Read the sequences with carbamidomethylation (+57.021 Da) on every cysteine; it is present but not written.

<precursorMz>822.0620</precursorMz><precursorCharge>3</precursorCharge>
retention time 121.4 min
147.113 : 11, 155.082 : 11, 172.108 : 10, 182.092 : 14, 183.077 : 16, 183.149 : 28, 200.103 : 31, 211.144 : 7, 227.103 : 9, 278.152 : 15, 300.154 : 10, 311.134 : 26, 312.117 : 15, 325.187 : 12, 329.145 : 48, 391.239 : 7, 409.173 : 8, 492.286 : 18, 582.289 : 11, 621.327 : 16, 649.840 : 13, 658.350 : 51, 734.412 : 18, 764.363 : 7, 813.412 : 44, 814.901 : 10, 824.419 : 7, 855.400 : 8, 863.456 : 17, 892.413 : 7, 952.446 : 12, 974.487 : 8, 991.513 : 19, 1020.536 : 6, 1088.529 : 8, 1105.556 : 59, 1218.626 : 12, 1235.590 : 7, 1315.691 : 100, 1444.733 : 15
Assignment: ALDIEYMPAQDYSGLDGVEHIK (prob. 0.60)
Observed mass: 2463.164 Da
Annotation:
ion	m/z
y1	147.11
b3	300.15
y15++	814.90
Likely co-fragmented peptide: QAEPINQEIETLMK/2 at m/z 822.42, with b2 200.10, y2 278.15, b3 329.15, y3 391.24, y4 492.29, y5 621.33, y6 734.41, y7 863.46, y8 991.51, y9 1105.56, y11 1315.69, y12 1444.73

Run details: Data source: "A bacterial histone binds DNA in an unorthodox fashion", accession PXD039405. The sample: organism: Bdellovibrio bacteriovorus; material: cells; extract: whole cell extract; method: Q Exactive, HCD, 120 min gradient. Digestion enzyme: trypsin. Fragmented using HCD.